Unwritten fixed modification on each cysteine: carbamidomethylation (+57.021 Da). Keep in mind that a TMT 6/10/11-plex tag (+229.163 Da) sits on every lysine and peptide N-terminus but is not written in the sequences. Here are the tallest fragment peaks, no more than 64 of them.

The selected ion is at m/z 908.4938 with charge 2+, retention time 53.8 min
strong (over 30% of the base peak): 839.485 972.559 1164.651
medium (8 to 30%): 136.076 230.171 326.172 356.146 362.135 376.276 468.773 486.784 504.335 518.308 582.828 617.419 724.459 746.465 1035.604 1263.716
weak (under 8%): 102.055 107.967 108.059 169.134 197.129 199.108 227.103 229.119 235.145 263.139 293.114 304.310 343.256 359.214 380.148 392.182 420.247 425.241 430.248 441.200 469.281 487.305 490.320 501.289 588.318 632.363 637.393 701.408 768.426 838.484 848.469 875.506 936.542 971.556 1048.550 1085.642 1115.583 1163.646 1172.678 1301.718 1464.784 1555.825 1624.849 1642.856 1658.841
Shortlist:
- EAASLFAEMFGGK 90%
Chemical formula: C77[13C]8H132N16[15N]2O23S
Calculated mass: 1814.9643 Da
Share of listed intensity explained: 11%
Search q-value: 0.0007
Protein match: G-protein coupled receptor-associated sorting protein 1 (Gprasp1, Q920R4)
Protein positions: 1032-1044
Order not fixed by the main ion series: A7-E8
What each peak is:
- 376.276: y1 +K
- 490.320: y3 +GG
- 637.393: y4 +F
- 768.426: y5 +M
- 1115.583: y8 +FAE
- 359.214: b1 +E
- 430.248: b2 +A
- 501.289: b3 +A
- 588.318: b4 +S
- 701.408: b5 +L
- 848.469: b6 +F
- 1048.550: b8 +AE
- 102.055: Imm-E
- 230.171: tag ion

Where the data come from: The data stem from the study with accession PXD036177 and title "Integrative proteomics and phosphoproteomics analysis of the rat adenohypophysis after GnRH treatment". The sample derives from Rattus norvegicus. Sample conditions: material: adenohypophysis; multiplexed conditions: negative control and GnRH (gonadorelin) treated. The proteins had been digested by trypsin. Setup: Q Exactive HF, HCD.